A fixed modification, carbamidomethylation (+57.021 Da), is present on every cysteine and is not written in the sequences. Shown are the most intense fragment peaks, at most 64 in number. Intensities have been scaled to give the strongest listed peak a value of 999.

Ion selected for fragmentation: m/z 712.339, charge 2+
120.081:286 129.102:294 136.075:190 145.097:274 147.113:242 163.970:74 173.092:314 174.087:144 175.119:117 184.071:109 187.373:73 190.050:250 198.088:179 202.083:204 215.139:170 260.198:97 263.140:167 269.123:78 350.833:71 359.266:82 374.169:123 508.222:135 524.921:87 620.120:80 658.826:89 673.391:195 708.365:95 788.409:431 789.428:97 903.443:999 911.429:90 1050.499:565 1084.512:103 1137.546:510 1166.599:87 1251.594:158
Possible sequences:
1. ATNSFDDANEVLK: 99%
Calculated mass: 1422.6627 Da
Matched intensity: 70%
Cleavages seen: 9 of 12
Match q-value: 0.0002
Source protein: Outer membrane protein OmpA (SAMN05444388_10515, A0A1M5NJH2)
Organism: Flavobacterium johnsoniae
Neutral mass: 1422.663 Da
Order not fixed by the main ion series: A1-T2, A8-E10
Peak labels: y1 +K = 147.113 | y2 +L = 260.198 | y3 +V = 359.266 | y6 +ANE = 673.391 | y7 +D = 788.409 | y8 +D = 903.443 | y9 +F = 1050.499 | y10 +S = 1137.546 | y11 +N = 1251.594 | b2 +AT = 173.092 | b4 +NS = 374.169 | y1-H2O = 129.102 | b3-H2O = 269.123 | a2 = 145.097 | internal NS-CO = 174.087 | internal NS-H2O = 184.071 | internal NS = 202.083 | F immonium = 120.081

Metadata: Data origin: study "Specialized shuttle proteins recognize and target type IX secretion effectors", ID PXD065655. The origin of the sample is Flavobacterium johnsoniae. Experimental condition: strain: CJ1827 (streptomycin-resistant derivative of ATCC 17061); material: cell lysate; medium: Casitone Yeast Extract (CYE); extract: anti-GFP co-immunoprecipitation after DSSO cross-linking. Enzymatic digestion was performed using trypsin. Spectrometer: Q Exactive Plus. Peaks come from MaxQuant's processed lists, in which most multiply charged fragments are given as 1+.